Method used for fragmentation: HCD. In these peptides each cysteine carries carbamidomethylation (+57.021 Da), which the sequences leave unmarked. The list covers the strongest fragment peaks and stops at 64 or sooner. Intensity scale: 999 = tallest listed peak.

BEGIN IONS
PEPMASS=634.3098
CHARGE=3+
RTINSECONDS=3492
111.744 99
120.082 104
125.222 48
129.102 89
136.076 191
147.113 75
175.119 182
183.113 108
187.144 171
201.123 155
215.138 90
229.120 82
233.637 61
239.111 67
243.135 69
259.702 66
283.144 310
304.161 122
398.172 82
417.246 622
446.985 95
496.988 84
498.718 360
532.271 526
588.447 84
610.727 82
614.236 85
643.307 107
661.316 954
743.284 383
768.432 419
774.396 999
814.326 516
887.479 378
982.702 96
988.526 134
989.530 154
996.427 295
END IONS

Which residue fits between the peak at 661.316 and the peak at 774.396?
Observed difference: 113.080. Matching residue: leucine or isoleucine (L/I). Residue mass: 113.084.

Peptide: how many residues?
Length: 17 residues.

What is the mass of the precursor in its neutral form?
Neutral mass = 3 × (m/z − 1.00728) = 1899.908 Da.

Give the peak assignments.
175.119	y1
304.161	y2
417.246	y3
532.271	y4
661.316	y5
774.396	y6
887.479	y7
988.526	y8
614.236	b6
743.284	b7
814.326	b8
643.307	y5-H2O
996.427	b10-H2O
183.113	VT-H2O internal
187.144	TL-CO internal
201.123	VT internal
215.138	TL internal
229.120	DL internal
243.135	LE internal
989.530	y8+i

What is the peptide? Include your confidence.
{"NPESGEEAVTLLEDLER": "high"}

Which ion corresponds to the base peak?
mz=774.396; ion=y6; description=the last 6 residues (LEDLER), charge 1+

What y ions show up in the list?
y1, y2, y3, y4, y5, y6, y7 and y8.